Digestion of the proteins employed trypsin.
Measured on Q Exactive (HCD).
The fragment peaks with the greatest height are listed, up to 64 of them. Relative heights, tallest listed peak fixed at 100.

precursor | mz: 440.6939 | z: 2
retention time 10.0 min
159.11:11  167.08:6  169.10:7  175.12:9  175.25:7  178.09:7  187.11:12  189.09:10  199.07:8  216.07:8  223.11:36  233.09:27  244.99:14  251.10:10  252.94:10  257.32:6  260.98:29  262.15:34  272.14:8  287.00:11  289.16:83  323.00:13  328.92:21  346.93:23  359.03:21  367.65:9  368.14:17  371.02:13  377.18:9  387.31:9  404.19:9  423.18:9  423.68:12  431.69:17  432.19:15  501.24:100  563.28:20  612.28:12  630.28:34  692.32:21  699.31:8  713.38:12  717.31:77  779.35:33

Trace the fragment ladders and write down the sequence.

For the precursor at m/z 440.6939 in charge state 2+, the neutral mass is 879.373 Da.

From a start of water plus a proton (19.018), the y ions read from the C-terminal end:
y1 175.12: +156.10 = R
y2 289.16: +114.04 = N
y3 404.19: +115.03 = D
y4 501.24: +97.05 = P
y5 630.28: +129.04 = E
y6 717.31: +87.03 = S
Last y -> MH+ (whole peptide): 163.07 = Y

matched_peptide = YSEPDNR; calculated_mass = 879.372 Da.

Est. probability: 0.99
Peak assignments: y(1) 175.12, a(2) 223.11, b(2)-H2O 233.09, b(2) 251.10, y(2)-NH3 272.14, y(2) 289.16, y(3) 404.19, precursor-H2O++ 431.69, y(4) 501.24, y(5)-H2O 612.28, y(5) 630.28, y(6)-H2O 699.31, y(6) 717.31
Probably mixed in: VSESVDSR (2+), giving b(2) 187.11, y(2) 262.15, y(3) 377.18, y(5) 563.28, y(6) 692.32, y(7) 779.35